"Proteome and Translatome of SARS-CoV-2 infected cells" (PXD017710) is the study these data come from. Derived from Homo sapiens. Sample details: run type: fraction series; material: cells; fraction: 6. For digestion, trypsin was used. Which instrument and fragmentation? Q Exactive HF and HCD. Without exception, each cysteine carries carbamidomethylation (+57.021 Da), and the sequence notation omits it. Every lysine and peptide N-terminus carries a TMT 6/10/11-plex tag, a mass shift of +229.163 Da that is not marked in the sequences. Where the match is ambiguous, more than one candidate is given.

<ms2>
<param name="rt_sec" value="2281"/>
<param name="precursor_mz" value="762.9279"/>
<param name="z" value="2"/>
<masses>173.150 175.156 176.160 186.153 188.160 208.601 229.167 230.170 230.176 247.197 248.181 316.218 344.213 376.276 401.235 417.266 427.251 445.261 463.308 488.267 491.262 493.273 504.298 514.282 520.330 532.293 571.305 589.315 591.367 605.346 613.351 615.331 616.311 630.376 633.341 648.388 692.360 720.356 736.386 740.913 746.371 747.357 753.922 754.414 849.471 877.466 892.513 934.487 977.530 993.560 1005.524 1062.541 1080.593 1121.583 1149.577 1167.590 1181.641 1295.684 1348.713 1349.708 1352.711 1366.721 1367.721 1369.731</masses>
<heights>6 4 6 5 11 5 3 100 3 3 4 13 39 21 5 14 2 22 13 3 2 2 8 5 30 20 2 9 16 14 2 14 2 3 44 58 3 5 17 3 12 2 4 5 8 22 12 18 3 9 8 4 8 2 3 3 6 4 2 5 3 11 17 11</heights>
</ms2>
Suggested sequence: NTSTMIGAGSK
Reliability: firm
PTMs: only the fixed ones
Molecular formula: C58[13C]8H115N15[15N]2O21S
Monoisotopic mass: 1523.8383 Da
Precursor mass error: +1.9 ppm
Backbone bonds with an ion: 9 of 10
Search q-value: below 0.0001
Measured neutral mass: 1523.841 Da
Order taken from the database: M5-I6
Labelled peaks: y1 376.28; y2 463.31; y3 520.33; y4 591.37; y5 648.39; y7 892.51; y8 993.56; y9 1080.59; y10 1181.64; b1 344.21; b2 445.26; b3 532.29; b4 633.34; b6 877.47; b7 934.49; b8 1005.52; b9 1062.54; b10 1149.58; y5-H2O 630.38; b2-H2O 427.25; b3-H2O 514.28; b4-H2O 615.33; b4-NH3 616.31; b5-H2O 746.37; b5-NH3 747.36; a1 316.22; a2 417.27; a3 504.30; a4 605.35; a6 849.47; a8 977.53; a10 1121.58; precursor-H2O++ 753.92; precursor-NH3++ 754.41; intact tag 230.17